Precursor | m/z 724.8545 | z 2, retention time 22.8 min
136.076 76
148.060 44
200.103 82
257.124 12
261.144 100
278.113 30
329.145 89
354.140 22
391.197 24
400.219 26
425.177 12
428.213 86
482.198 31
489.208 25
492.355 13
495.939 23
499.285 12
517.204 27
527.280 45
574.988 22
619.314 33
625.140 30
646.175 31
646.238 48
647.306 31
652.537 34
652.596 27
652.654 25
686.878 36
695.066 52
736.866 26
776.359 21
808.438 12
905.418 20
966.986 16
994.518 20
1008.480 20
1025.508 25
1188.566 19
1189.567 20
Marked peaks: 261.144 [y2] | 329.145 [b3] | 428.213 [b4] | 200.103 [b2] | 136.076 [imm. Y] | 527.280 [b5] | 148.060 [y1] | 278.113 [GGY internal] | 400.219 [a4] | 1025.508 [b10] | 391.197 [GGYL internal] | 776.359 [y7-18] | 1189.567 [b11 M+1] | 1008.480 [b10-17] | 1188.566 [b11] | 499.285 [a5] | 257.124 [QQ internal]
First choice: AQEVVQQQGGYLE (99%)
Molecular formula: C62H97N17O23
Bonds covered: 7 of 12
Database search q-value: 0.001
Protein match: RuvB-like helicase (SS50377_10290, V6LXT6)

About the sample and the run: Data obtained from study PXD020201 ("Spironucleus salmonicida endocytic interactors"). Sample species: Spironucleus salmonicida. Recorded for this sample: extract: native anti-HA co-immunoprecipitation eluate. For digestion, trypsin was used. Recorded on Orbitrap Fusion Lumos.